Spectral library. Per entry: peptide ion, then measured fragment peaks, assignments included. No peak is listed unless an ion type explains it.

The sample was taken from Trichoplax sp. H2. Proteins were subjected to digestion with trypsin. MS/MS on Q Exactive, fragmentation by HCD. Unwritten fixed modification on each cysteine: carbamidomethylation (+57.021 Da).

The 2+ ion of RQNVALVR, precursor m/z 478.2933
72.081 73 immonium V
86.097 58 immonium L/I
112.087 8 immonium R-NH3
157.109 23 y1-H2O
158.092 7 y1-NH3
175.119 96 y1
257.160 16 y2-NH3
391.723 5 y7-NH3(2+)
400.237 5 y7(2+)
469.780 100 precursor-NH3(2+)
569.316 20 b5
671.414 5 y6
682.401 24 b6
781.464 9 b7
Match probability: 0.99

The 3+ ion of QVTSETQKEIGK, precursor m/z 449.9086
101.071 12 a1
102.055 16 immonium E
129.102 100 y1-H2O
130.086 28 y1-NH3
147.113 27 y1
161.092 10 int. TS-CO
171.076 13 int. TS-H2O
186.124 13 y2-H2O
189.087 17 int. TS
200.140 33 a2
204.134 40 y2
210.124 13 b2-H2O
211.107 10 b2-NH3
217.081 4 int. SE
230.113 3 int. TQ
258.146 3 int. KE
311.170 3 b3-H2O
312.156 10 b3-NH3
317.217 15 y3
402.234 14 y7(2+)
428.251 5 y4-H2O
443.904 37 precursor-H2O(3+)
446.260 11 y4
457.750 14 y8-H2O(2+)
466.756 5 y8(2+)
501.264 5 y9-H2O(2+)
507.253 4 b9-H2O(2+)
510.272 34 y9(2+)
527.244 9 b5-H2O
552.284 3 y10-NH3(2+)
560.798 22 y10(2+)
574.352 14 y5
702.412 3 y6
803.457 5 y7
932.498 11 y8
Match probability: 0.99

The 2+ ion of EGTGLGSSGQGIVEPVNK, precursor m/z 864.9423
129.102 9 y1-H2O
147.112 6 y1
228.134 4 int. GLG
244.128 7 y2-NH3
261.154 29 y2
311.171 6 int. PVN
327.131 26 b4-H2O
457.277 100 y4
497.230 4 b6-H2O
568.307 8 y5-H2O
586.318 20 y5
685.389 14 y6
855.490 14 y8
1040.582 5 y10
1127.589 5 y11
1128.601 6 y11 isotope
1271.644 8 y13
Match probability: 0.99

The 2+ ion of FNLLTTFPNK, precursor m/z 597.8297
84.081 9 immonium K-NH3
86.097 100 immonium L/I
87.056 5 immonium N
120.081 56 immonium F
129.102 14 y1-H2O
130.086 5 y1-NH3
147.113 9 y1
187.144 23 int. LT-CO
197.127 6 int. LT-H2O
199.180 11 int. LL-CO
212.102 3 int. PN
215.139 14 int. LT
227.174 5 int. LL
234.122 2 a2
245.092 5 b2-NH3
261.156 2 y2
262.118 31 b2
341.181 3 y3-NH3
358.207 21 y3
375.201 7 b3
505.275 3 y4
588.306 5 y5-H2O
689.357 21 y6-H2O
707.369 12 y6
802.439 9 y7-H2O
820.454 9 y7
933.529 2 y8
Match probability: 0.99